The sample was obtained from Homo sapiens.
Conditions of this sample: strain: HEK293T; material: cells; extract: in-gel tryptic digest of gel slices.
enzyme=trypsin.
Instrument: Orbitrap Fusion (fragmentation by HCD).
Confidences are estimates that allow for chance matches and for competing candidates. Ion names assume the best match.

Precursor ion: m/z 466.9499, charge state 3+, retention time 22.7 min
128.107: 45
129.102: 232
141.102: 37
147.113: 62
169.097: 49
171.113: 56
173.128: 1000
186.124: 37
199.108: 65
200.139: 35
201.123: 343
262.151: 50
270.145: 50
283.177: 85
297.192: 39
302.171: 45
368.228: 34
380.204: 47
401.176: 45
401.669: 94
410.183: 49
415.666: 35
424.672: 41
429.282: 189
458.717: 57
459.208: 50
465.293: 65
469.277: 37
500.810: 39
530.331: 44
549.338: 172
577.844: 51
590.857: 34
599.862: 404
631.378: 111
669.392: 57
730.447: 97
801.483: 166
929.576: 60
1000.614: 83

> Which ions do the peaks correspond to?
m/z 147.113: y1 +K
m/z 429.282: y4 +PGK
m/z 530.331: y5 +T
m/z 631.378: y6 +T
m/z 730.447: y7 +V
m/z 801.483: y8 +A
m/z 929.576: y9 +K
m/z 465.293: y9(2+)
m/z 1000.614: y10 +A
m/z 500.810: y10(2+)
m/z 549.338: y11(2+) +P
m/z 599.862: y12(2+) +T
m/z 201.123: b2 +TV
m/z 302.171: b3 +T
m/z 669.392: b7
m/z 129.102: y1-H2O
m/z 590.857: y12-H2O(2+)
m/z 173.128: a2
m/z 141.102: int(PA-CO)
m/z 169.097: int(PA)
m/z 171.113: int(AV)
m/z 186.124: int(GK)
m/z 199.108: int(TP)
m/z 200.139: int(AK)
m/z 270.145: int(TPA)
m/z 283.177: int(PGK)
m/z 297.192: int(PAK)
m/z 368.228: int(PAKA)

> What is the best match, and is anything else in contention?
TVTPAKAVTTPGKK (prob. 99%)

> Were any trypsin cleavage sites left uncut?
2 (after K6 and K13).

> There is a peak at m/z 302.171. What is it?
The signal at m/z 302.171 corresponds to b3, namely the first 3 residues (TVT), charge 1+.

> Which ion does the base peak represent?
That peak, m/z 173.128, is a2: the first 2 residues (TV), charge 1+, minus CO.

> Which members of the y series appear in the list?
y1, y4, y5, y6, y7, y8, y9, y10, y11 and y12.